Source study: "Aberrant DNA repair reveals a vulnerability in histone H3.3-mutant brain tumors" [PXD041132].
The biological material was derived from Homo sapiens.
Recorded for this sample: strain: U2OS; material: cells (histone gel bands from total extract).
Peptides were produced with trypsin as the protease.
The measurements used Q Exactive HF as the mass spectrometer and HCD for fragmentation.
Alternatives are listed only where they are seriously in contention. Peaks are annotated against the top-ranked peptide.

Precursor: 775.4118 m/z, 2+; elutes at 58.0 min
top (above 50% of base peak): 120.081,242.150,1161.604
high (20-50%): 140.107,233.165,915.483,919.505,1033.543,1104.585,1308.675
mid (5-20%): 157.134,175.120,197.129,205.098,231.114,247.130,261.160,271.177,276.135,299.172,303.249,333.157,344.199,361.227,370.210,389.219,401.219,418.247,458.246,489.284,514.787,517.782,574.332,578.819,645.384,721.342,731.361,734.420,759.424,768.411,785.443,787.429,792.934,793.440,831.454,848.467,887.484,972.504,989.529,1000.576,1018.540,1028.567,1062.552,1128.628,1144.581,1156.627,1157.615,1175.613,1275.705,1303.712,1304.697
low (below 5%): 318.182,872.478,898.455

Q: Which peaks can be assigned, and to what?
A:
- 247.130: y2
- 734.420: y5
- 848.467: y6
- 919.505: y7
- 1033.543: y8
- 1104.585: y9
- 1161.604: y10
- 1308.675: y11
- 242.150: b3
- 389.219: b4
- 972.504: b10
- 1156.627: b11
- 578.819: b11^2+
- 1144.581: y10-NH3
- 361.227: a4
- 1128.628: a11
- 205.098: int FG
- 233.165: int LF-CO
- 261.160: int LF
- 276.135: int FGA
- 318.182: int LFG
- 120.081: imm F

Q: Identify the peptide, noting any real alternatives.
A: GALFGANANRK[Propionyl]FLD (fairly confident)

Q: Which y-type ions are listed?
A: y2, y5, y6, y7, y8, y9, y10 and y11.

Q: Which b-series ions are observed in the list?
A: b3, b4, b10 and b11.

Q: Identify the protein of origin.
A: V-type proton ATPase subunit E 1 (ATP6V1E1, P36543), residues 213 to 226.

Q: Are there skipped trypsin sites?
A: Yes; the enzyme missed 1, after R10.